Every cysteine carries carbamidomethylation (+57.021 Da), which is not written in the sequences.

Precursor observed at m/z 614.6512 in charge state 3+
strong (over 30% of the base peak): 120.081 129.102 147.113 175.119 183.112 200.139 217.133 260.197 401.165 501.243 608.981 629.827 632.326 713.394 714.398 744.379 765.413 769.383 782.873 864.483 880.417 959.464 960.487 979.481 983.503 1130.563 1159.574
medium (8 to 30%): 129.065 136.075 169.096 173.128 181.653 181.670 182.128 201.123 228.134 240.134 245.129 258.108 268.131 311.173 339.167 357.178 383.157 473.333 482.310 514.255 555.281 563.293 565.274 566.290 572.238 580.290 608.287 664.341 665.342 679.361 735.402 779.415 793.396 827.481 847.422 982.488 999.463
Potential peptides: {"QVGAEVVSLW[Trp->Kynurenin]HADADLK": "very likely, 90%"}
PTMs: oxidation to kynurenine on W10 | Chemical formula: C81H128N22O27 | Mass error: -0.1 ppm | Matched intensity: 32% | Bond coverage: 9 of 16 | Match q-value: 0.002 | Protein match: Phosphoribosylformylglycinamidine synthase subunit PurQ (purQ, P9WHL5) | Location: 25-41 | Observed mass: 1840.932 Da
Fragment ions: 147.113 y1, 260.197 y2, 632.326 y6, 769.383 y7, 959.464 y8, 1159.574 y10, 580.290 y10^2+, 629.827 y11^2+, 679.361 y12^2+, 228.134 b2, 129.102 y1-H2O, 268.131 b3-NH3, 339.167 b4-NH3, 566.290 b6-H2O, 782.873 b15-H2O^2+, 200.139 a2, 608.981 precursor-NH3^3+, 258.108 int(GAE), 357.178 int(VGAE)

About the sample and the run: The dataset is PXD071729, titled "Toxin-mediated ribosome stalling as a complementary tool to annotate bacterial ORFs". The biological source of the sample is Mycobacterium tuberculosis H37Rv. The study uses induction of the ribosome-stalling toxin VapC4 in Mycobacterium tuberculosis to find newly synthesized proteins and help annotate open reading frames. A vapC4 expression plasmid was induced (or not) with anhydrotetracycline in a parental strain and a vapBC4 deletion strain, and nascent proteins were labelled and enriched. The peptides come from proteins digested with trypsin. The instrument in this experiment was Orbitrap Eclipse.